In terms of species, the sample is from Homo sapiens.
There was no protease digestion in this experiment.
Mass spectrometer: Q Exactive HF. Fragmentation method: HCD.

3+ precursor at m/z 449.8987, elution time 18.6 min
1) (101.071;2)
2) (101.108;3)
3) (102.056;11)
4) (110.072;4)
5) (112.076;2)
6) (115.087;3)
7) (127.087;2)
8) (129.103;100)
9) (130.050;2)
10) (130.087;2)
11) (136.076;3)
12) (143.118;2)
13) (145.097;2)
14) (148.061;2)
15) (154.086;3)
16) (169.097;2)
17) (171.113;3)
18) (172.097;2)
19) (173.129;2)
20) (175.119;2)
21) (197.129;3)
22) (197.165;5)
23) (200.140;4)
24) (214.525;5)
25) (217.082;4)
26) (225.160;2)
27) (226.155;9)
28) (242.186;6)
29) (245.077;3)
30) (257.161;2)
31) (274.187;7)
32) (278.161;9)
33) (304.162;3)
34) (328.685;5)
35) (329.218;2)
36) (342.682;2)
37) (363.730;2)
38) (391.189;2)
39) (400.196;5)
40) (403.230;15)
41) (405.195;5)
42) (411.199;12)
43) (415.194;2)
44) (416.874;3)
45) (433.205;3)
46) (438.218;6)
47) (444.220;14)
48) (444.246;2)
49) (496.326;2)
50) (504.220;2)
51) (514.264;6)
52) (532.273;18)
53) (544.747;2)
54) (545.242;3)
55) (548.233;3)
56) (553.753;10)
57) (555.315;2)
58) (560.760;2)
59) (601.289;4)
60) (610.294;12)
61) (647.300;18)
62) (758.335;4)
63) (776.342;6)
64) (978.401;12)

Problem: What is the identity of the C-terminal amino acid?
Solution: V = valine.

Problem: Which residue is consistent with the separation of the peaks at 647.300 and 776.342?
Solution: The spacing comes out at 129.042. That corresponds to glutamate (E), residue mass 129.043.

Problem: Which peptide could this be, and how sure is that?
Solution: KLKSDEDEERV
Chance of being right: 0.99

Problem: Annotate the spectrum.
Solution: 532.273 -> y4 | 647.300 -> y5 | 403.230 -> y3 | 444.220 -> precursor-NH3^3+ | 978.401 -> y8 | 610.294 -> y10^2+ | 102.056 -> imm. E | 553.753 -> y9^2+ | 278.161 -> b5-NH3^2+ | 274.187 -> y2 | 242.186 -> b2 | 514.264 -> y4-H2O | 776.342 -> y6 | 400.196 -> b7-NH3^2+ | 758.335 -> y6-H2O | 601.289 -> y10-H2O^2+ | 217.082 -> internal DE-CO | 245.077 -> internal DE | 101.108 -> a1 | 545.242 -> y9-NH3^2+ | 225.160 -> b2-NH3 | 544.747 -> y9-H2O^2+ | 257.161 -> y2-NH3 | 415.194 -> internal EER | 555.315 -> b5-NH3 | 444.246 -> internal LKSD | 329.218 -> internal LKS | 342.682 -> b6-NH3^2+